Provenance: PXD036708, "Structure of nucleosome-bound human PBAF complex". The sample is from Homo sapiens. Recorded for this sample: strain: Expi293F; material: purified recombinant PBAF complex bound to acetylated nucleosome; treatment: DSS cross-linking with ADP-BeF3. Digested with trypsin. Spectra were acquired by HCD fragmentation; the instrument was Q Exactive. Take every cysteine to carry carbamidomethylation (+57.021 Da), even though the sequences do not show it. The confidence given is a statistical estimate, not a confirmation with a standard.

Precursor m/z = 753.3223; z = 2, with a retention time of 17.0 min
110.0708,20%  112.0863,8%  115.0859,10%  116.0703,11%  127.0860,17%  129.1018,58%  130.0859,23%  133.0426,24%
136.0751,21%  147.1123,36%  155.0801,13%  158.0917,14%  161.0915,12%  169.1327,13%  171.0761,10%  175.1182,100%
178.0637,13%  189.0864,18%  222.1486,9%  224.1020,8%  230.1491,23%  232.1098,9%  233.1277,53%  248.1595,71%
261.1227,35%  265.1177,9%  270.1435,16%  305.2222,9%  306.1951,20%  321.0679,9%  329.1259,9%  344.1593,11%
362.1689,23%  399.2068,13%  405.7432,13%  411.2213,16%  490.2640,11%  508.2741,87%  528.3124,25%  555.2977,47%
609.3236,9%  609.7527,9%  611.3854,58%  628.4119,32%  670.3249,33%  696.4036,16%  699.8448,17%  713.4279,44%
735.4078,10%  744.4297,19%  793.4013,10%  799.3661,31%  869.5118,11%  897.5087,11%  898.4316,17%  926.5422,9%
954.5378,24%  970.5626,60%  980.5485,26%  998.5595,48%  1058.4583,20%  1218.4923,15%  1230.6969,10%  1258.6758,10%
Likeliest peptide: TSVCCVEDGVSHR (secure, 99%)
Modifications: only the fixed ones | Theoretical neutral mass: 1504.6399 Da | Mass error: -6.5 ppm | Bond coverage: 9 of 12 | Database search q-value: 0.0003 | From protein: Actin-related protein 8 (ACTR8, Q9H981) | Residues: 289-301 | Organism: Homo sapiens
Fragment matches:
m/z 175.1182: y1+
m/z 399.2068: y3+
m/z 555.2977: y5+
m/z 670.3249: y6+
m/z 799.3661: y7+
m/z 898.4316: y8+
m/z 1058.4583: y9+
m/z 1218.4923: y10+
m/z 609.7527: y10++
m/z 189.0864: b2+
m/z 158.0917: y1-NH3+
m/z 171.0761: b2-H2O+
m/z 270.1435: b3-H2O+
m/z 161.0915: a2+
m/z 110.0708: imm. H
m/z 112.0863: imm. R-NH3
m/z 133.0426: imm. C(cam)